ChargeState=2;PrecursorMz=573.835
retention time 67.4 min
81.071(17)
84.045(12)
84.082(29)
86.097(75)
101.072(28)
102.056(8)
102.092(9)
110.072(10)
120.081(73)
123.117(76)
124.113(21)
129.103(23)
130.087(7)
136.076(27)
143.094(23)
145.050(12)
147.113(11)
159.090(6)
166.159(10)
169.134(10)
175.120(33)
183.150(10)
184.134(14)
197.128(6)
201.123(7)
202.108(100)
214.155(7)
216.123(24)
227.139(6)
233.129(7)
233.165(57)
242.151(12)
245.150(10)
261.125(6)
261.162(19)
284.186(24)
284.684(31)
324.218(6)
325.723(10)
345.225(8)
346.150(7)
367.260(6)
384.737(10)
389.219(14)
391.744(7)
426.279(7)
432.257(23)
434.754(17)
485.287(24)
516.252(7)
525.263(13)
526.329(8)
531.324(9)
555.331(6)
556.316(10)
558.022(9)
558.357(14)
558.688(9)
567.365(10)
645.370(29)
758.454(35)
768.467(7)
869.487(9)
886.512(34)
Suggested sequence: FLQLNVSGLR
Estimated confidence: very high, 99%
Mods: none; Calculated monoisotopic mass: 1145.6557 Da; Share of listed intensity explained: 39%; Backbone bonds with an ion: 7 of 9; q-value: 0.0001; Protein's organism: Ectocarpus siliculosus; Measured neutral mass: 1145.655 Da
What each peak is: 84.045 imm. Q-NH3, 86.097 imm. L/I, 101.072 imm. Q, 120.081 imm. F, 175.120 y1, 233.165 a2, 261.162 b2, 345.225 y3, 389.219 b3, 432.257 y4, 434.754 y8-H2O++, 531.324 y5, 645.370 y6, 758.454 y7, 869.487 y8-NH3, 886.512 y8

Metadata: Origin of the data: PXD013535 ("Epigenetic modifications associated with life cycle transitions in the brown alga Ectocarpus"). Taxonomy: Ectocarpus siliculosus. Sample conditions: strain: Ec32; material: histones from isolated nuclei; extract: acid-extracted histones, SDS-PAGE gel band, protease digest. Digestion was done with trypsin. MS instrument: Q Exactive HF-X | fragmentation: HCD.